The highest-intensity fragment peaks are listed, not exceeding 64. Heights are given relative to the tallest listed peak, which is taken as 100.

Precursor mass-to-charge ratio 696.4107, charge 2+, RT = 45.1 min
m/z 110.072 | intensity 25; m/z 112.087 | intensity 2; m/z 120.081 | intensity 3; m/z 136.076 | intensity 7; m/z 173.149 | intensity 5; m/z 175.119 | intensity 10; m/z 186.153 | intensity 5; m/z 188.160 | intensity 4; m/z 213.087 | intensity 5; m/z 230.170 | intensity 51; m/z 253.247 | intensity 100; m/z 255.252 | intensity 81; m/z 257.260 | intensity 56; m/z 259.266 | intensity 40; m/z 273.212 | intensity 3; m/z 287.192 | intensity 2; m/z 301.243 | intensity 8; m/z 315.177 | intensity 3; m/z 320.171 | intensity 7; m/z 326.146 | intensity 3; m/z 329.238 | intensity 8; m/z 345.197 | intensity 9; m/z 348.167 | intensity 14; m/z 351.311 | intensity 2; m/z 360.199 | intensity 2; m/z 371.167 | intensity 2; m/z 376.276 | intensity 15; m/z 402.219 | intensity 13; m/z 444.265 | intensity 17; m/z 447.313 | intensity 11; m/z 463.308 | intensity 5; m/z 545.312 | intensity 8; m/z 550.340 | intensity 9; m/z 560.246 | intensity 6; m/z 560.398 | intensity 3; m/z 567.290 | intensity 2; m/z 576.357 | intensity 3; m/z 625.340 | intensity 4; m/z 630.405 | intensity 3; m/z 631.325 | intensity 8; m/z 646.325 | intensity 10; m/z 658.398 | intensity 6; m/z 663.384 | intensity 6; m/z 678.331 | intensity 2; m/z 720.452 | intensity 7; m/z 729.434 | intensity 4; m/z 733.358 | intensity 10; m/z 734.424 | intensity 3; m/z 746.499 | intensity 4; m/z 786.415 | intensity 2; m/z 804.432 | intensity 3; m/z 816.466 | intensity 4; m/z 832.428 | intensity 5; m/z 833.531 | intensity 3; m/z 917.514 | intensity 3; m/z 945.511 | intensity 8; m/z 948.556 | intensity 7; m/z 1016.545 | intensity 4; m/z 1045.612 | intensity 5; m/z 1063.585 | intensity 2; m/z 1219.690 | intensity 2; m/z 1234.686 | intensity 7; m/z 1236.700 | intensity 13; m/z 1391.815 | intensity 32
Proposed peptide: (tmt)-VDTLASEAK(tmt) (prob. 99%)
Formula: C55[13C]8H108N12[15N]2O20
Theoretical neutral mass: 1390.8073 Da
Explained intensity: 28%
Cleavages seen: 8 of 8
Protein match: Variant 2, succinate dehydrogenase (KIW84_073334, A0A9D4VQX5)
Location: 126-134
Species: Pisum sativum
Order not fixed by the main ion series: none
Fragment annotation: cleaved tag (230.170), a1 (301.243), b1 (329.238), y1 (376.276), b2 (444.265), y2 (447.313), b3 (545.312), y3 (576.357), a4 (630.405), b4 (658.398), y4 (663.384), b5 (729.434), y5 (734.424), b6 (816.466), a7 (917.514), b7 (945.511), y7 (948.556), b8 (1016.545), y8 (1063.585), parent (1391.815)

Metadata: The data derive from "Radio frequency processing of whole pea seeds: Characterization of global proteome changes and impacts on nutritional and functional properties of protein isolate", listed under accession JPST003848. This one is from Lathyrus oleraceus subsp. oleraceus. Enzymatic digestion was performed using trypsin. Spectra from Q Exactive.